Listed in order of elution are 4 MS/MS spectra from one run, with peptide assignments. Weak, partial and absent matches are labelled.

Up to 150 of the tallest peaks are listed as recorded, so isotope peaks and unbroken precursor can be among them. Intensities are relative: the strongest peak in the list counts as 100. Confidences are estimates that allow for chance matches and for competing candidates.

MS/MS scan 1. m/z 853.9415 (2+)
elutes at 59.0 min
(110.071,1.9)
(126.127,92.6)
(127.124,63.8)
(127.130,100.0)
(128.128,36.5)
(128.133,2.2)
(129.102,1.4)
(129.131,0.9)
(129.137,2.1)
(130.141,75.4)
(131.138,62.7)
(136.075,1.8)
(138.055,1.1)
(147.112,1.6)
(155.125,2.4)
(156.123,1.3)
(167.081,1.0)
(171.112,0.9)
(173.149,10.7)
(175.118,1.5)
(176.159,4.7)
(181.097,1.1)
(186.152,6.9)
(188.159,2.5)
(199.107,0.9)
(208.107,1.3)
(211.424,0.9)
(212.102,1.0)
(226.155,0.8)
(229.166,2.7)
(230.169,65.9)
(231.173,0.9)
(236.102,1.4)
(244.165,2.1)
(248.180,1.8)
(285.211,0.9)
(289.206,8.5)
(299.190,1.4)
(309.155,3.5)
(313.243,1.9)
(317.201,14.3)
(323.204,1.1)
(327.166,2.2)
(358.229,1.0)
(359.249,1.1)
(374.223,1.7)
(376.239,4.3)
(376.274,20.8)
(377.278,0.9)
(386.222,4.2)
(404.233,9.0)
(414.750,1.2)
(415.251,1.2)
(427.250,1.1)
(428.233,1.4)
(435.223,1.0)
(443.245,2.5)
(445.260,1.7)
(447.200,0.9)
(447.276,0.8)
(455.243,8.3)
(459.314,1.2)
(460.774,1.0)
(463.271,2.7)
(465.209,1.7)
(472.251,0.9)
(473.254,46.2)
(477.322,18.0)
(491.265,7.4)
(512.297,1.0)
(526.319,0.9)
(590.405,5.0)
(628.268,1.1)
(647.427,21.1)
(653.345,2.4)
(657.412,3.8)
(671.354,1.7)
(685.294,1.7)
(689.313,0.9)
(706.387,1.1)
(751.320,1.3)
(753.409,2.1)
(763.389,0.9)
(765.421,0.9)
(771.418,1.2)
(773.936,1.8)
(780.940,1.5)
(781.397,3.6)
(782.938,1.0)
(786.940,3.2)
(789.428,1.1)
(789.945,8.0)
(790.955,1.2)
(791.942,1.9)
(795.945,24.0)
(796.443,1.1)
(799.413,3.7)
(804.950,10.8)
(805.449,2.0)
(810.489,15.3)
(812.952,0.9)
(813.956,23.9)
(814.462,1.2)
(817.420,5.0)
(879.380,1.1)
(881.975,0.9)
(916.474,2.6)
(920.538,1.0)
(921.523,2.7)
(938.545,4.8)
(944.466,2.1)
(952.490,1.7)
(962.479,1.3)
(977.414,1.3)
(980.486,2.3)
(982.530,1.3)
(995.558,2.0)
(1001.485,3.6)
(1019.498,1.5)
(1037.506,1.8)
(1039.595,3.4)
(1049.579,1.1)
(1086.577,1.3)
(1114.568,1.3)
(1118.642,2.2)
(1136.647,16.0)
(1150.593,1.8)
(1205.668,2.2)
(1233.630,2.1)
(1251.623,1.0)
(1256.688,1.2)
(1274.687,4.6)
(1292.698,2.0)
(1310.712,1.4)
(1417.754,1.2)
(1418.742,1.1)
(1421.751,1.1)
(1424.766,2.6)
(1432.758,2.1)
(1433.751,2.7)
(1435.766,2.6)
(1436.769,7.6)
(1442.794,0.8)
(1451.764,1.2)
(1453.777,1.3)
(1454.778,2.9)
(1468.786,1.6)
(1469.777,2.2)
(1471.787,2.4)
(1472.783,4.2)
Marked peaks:
126.127: tag reporter
127.124: tag reporter
127.130: tag reporter
128.128: tag reporter
128.133: tag reporter
129.131: tag reporter
129.137: tag reporter
130.141: tag reporter
131.138: tag reporter
136.075: imm. Y
171.112: int GL
181.097: int PT-H2O
199.107: int PT
230.169: intact tag
231.173: intact tag isotope
289.206: a1+
309.155: int PTQ-H2O
317.201: b1+
327.166: int PTQ
359.249: y1-NH3+
376.239: a2+
376.274: y1+
377.278: y1+ isotope
386.222: b2-H2O+
404.233: b2+
435.223: int YGLT
459.314: y2-H2O+
460.774: y6-H2O++
473.254: b3-H3PO4+
477.322: y2+
590.405: y3+
647.427: y4+
671.354: b5-H3PO4+
751.320: b5-H2O+
799.413: b6-H3PO4+
804.950: precursor-H3PO4++
805.449: precursor-H3PO4++ isotope
810.489: y5+
879.380: b6-H2O+
920.538: y6-H2O+
921.523: y6-NH3+
938.545: y6+
962.479: b7-H3PO4+
1019.498: b8-H3PO4+
1039.595: y7+
1118.642: y8-H2O+
1136.647: y8+
1205.668: y9-H3PO4+
1233.630: b10-H3PO4+
1292.698: y10-H3PO4+
Candidate peptides:
#1 (tmt)-SSS(ph)PTQYGLTK(tmt) (secure, 99%)
Modifications: a TMT 6/10/11-plex tag on the N-terminus, phosphorylation on S3 and a TMT 6/10/11-plex tag on K11; Precursor error: -0.5 ppm; Organism: Homo sapiens; Residues the ladder does not order: none

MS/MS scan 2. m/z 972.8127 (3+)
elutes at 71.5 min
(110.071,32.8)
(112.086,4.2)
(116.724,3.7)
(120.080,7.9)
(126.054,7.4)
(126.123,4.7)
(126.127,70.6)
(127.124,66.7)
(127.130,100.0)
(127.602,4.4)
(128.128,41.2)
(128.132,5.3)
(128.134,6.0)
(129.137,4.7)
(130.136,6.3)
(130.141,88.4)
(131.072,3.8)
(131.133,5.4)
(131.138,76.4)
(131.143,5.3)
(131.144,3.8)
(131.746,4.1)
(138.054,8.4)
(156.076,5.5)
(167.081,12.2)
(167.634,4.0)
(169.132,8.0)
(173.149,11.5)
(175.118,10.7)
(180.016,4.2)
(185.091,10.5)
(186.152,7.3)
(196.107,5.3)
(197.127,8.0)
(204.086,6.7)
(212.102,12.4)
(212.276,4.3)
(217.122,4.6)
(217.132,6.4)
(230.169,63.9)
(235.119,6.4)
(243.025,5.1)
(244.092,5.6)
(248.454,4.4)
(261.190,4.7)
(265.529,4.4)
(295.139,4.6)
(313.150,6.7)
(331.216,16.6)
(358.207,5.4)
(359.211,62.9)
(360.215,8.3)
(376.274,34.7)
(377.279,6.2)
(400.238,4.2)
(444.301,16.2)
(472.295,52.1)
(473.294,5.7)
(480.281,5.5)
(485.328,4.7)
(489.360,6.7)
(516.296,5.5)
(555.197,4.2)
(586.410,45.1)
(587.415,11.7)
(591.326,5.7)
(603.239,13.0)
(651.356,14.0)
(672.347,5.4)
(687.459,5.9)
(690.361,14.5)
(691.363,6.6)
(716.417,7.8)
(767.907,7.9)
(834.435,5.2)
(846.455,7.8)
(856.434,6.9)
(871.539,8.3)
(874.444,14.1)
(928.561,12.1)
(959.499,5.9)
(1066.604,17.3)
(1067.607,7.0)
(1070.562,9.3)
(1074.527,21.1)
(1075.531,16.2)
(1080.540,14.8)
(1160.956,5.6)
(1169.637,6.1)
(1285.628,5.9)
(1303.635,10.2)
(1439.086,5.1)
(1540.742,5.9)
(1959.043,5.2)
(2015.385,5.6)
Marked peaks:
110.071: imm. H
120.080: imm. F
126.123: tag reporter
126.127: tag reporter
127.124: tag reporter
127.130: tag reporter
128.128: tag reporter
128.132: tag reporter
128.134: tag reporter
129.137: tag reporter
130.136: tag reporter
130.141: tag reporter
131.133: tag reporter
131.138: tag reporter
131.143: tag reporter
131.144: tag reporter
167.081: int PS-H2O
185.091: int PS
212.102: int PN
230.169: intact tag
244.092: int NE
295.139: int PNT-H2O
313.150: int PNT
331.216: a1+
359.211: b1+
360.215: b1+ isotope
376.274: y1+
377.279: y1+ isotope
444.301: a2+
472.295: b2+
473.294: b2+ isotope
489.360: y2+
586.410: y3+
587.415: y3+ isotope
603.239: int PFNED
687.459: y4+
716.417: b4+
871.539: y6+
928.561: y7+
959.499: b6+
1074.527: b7+
1075.531: b7+ isotope
1285.628: b9+
Candidate peptides:
#1 (tmt)-EIPFNEDPNPNTHSS(ph)GPSTPLK(tmt) (outside chance, 35%)
#2 (tmt)-EIPFNEDPNPNTHS(ph)SGPSTPLK(tmt) (outside chance, 30%)
#3 (tmt)-EIPFNEDPNPNT(ph)HSSGPSTPLK(tmt) (outside chance, 30%)
Same sequence; the site is what is uncertain.
Organism: Homo sapiens

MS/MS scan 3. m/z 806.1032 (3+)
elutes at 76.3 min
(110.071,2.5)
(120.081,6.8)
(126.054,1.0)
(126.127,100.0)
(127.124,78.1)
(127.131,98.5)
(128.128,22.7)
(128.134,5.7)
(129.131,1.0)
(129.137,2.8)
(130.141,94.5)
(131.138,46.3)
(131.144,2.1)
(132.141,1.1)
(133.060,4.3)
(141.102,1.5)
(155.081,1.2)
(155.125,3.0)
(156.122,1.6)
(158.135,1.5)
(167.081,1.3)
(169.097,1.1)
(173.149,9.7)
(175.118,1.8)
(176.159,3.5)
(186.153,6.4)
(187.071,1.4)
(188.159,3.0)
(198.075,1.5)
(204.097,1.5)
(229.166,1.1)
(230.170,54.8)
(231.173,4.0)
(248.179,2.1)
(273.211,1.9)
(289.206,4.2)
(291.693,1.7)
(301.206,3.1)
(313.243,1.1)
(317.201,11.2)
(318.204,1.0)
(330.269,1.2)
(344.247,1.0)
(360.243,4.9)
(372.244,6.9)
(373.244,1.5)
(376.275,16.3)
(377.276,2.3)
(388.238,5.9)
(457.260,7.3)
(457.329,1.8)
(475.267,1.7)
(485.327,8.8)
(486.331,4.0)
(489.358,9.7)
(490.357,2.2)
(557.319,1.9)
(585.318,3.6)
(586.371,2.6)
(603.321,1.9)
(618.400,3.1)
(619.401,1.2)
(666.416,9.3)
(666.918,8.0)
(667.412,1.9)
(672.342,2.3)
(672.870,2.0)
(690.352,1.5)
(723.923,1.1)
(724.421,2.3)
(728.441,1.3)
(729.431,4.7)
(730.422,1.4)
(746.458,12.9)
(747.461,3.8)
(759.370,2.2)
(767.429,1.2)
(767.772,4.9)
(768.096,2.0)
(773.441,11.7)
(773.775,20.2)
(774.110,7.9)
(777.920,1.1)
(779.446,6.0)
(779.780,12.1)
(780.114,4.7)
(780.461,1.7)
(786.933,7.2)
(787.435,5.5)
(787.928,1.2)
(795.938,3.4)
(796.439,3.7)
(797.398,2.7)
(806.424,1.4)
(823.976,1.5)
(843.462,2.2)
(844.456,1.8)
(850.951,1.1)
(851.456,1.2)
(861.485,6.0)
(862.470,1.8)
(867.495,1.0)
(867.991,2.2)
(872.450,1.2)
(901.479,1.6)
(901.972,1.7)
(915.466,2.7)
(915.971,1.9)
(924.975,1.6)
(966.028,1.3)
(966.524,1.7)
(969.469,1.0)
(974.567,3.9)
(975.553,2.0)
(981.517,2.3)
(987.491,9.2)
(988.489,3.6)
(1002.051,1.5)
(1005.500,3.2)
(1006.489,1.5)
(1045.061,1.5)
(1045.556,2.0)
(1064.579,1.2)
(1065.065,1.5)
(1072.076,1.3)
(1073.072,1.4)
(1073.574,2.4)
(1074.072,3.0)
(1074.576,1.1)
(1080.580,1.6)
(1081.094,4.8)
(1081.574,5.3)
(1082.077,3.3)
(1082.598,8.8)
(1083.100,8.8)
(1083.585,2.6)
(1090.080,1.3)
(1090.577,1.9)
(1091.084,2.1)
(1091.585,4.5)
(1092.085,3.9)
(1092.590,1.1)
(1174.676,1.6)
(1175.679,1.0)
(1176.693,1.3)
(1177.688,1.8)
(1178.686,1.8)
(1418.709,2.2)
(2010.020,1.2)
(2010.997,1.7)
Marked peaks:
126.127: tag reporter
127.124: tag reporter
127.131: tag reporter
128.128: tag reporter
128.134: tag reporter
129.131: tag reporter
129.137: tag reporter
130.141: tag reporter
131.138: tag reporter
131.144: tag reporter
132.141: tag reporter isotope
230.170: intact tag
231.173: intact tag isotope
289.206: a1+
317.201: b1+
318.204: b1+ isotope
360.243: a2+
376.275: y1+
377.276: y1+ isotope
388.238: b2+
457.260: b3-H2O+
475.267: b3+
489.358: y2+
490.357: y2+ isotope
585.318: b4-H2O+
586.371: int LDK(tmt)
618.400: y3+
619.401: y3+ isotope
666.416: y7++
666.918: y7++ isotope
672.342: b5-H2O+
723.923: y8++
728.441: y4-H2O+
729.431: y4-NH3+
746.458: y4+
747.461: y4+ isotope
773.441: precursor-H3PO4+++
773.775: precursor-H3PO4+++ isotope
774.110: precursor-H3PO4+++ 2nd isotope
786.933: b11-H3PO4++
787.435: b11-H3PO4++ isotope
861.485: y5+
974.567: y6+
987.491: b8-H3PO4+
988.489: b8-H3PO4+ isotope
Candidate peptides:
#1 (tmt)-SASQSS(ph)LDK(tmt)LDQELK(tmt) (uncertain, 55%)
#2 (tmt)-SASQS(ph)SLDK(tmt)LDQELK(tmt) (uncertain, 40%)
Same sequence; the site is what is uncertain.
Organism: Homo sapiens

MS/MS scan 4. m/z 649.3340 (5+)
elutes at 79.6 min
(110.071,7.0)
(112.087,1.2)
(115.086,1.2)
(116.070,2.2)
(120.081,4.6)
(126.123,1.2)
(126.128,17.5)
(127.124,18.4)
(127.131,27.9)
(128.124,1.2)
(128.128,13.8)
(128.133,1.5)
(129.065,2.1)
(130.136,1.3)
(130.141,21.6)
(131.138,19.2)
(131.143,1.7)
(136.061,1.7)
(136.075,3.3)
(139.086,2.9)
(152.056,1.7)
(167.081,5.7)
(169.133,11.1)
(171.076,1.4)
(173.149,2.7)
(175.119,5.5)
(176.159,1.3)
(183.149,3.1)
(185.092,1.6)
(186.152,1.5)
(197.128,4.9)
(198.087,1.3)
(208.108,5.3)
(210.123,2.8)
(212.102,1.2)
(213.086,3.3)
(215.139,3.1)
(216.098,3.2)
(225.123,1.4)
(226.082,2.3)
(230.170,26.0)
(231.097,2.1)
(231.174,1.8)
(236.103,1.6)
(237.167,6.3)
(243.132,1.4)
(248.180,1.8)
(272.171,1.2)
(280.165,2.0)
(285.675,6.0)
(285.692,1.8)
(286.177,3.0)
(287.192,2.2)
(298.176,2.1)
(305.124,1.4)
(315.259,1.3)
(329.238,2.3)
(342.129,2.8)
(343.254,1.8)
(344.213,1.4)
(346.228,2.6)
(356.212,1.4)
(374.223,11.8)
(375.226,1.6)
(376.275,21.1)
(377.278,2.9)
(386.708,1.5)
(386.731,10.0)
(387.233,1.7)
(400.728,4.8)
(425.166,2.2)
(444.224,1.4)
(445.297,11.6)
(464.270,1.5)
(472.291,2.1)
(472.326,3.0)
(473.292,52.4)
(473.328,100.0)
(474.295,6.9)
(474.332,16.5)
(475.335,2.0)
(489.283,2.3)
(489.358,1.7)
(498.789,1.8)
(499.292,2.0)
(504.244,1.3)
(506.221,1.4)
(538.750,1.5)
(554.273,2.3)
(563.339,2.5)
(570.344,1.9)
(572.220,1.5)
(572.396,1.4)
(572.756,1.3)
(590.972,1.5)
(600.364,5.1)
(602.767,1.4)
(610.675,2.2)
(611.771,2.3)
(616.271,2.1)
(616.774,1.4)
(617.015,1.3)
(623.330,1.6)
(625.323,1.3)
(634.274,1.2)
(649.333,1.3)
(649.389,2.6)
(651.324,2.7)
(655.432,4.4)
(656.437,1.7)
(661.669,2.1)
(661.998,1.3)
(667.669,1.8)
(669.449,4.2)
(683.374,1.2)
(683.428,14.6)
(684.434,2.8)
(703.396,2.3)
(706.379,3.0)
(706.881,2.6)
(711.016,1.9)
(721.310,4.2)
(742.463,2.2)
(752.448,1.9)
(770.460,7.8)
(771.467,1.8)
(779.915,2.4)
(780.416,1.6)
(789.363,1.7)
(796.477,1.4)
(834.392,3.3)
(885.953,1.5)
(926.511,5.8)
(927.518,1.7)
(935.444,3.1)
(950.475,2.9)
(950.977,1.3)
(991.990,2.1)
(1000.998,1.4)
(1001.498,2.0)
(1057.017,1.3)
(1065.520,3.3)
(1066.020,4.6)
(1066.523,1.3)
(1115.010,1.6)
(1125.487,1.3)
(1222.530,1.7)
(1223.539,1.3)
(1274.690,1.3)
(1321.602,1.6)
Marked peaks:
110.071: imm. H
120.081: imm. F
126.123: tag reporter
126.128: tag reporter
127.124: tag reporter
127.131: tag reporter
128.124: tag reporter
128.128: tag reporter
128.133: tag reporter
130.136: tag reporter
130.141: tag reporter
131.138: tag reporter
131.143: tag reporter
169.133: int VP-CO
185.092: int PD-CO
197.128: int VP
198.087: int TN-H2O
212.102: int NP
213.086: int PD
215.139: int IT
216.098: int TN
225.123: int EI-H2O
230.170: intact tag
231.097: int ET
231.174: intact tag isotope
237.167: y2++
243.132: int EI
280.165: int PLS-H2O
287.192: b1+
298.176: int PLS
342.129: int PDE
346.228: a2+
356.212: b2-H2O+
374.223: b2+
375.226: b2+ isotope
376.275: y1+
377.278: y1+ isotope
445.297: a3+
473.292: b3+
473.328: y2+
474.295: b3+ isotope
474.332: y2+ isotope
475.335: y2+ 2nd isotope
554.273: int PATHF
570.344: b4+
572.220: int PDETE
572.396: y3+
649.333: precursor^5
651.324: int PPATHF
655.432: a5+
656.437: a5+ isotope
669.449: y4+
683.428: b5+
684.434: b5+ isotope
742.463: a6+
752.448: b6-H2O+
770.460: b6+
771.467: b6+ isotope
926.511: b8-H3PO4+
927.518: b8-H3PO4+ isotope
Candidate peptides:
#1 (tmt)-GSVPLSSS(ph)PPATHFPDETEITNPVPK(tmt) (uncertain, 60%)
#2 (tmt)-GSVPLSSSPPATHFPDETEIT(ph)NPVPK(tmt) (outside chance, 10%)
#3 (tmt)-GSVPLSS(ph)SPPATHFPDETEITNPVPK(tmt) (outside chance, 10%)
Same sequence; the site is what is uncertain.

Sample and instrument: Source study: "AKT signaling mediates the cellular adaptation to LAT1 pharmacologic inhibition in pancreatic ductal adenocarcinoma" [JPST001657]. Organism(s): Homo sapiens. The protease here was trypsin. Instrument for these spectra: Q Exactive.